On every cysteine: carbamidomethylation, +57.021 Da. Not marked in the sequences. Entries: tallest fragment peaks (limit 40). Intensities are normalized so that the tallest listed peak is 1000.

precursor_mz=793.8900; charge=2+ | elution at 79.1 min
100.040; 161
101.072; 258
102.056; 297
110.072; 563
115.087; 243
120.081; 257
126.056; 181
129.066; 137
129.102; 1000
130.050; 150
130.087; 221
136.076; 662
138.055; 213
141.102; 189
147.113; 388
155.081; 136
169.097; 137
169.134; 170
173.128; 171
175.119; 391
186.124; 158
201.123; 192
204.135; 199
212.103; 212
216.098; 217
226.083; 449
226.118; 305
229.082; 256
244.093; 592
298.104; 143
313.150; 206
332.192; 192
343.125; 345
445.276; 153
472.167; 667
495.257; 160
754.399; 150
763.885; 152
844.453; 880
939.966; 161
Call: [Acetyl]-GENEASLPNTSLQGK
Assignment confidence: very strong
Other contenders: -
Modifications: acetylation on the N-terminus | Chemical formula: C65H107N19O27 | Organism: Homo sapiens | Observed mass: 1585.765 Da | Residues whose order the peaks leave open: A5-L7, P8-S11
Fragment annotation: 100.040 [b1], 101.072 [imm Q], 102.056 [imm E], 129.102 [y1-H2O], 130.087 [y1-NH3], 147.113 [y1], 186.124 [y2-H2O], 204.135 [y2], 229.082 [b2], 313.150 [internal-PNT], 332.192 [y3], 343.125 [b3], 445.276 [y4], 472.167 [b4], 844.453 [y8]

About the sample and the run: The sample comes from Homo sapiens. Recorded for this sample: strain: ZR-75-1; material: cultured breast cancer cells; health: breast carcinoma cell line; method: label-free LC-MS/MS, Q Exactive. Protease used: trypsin. The data were collected using HCD fragmentation.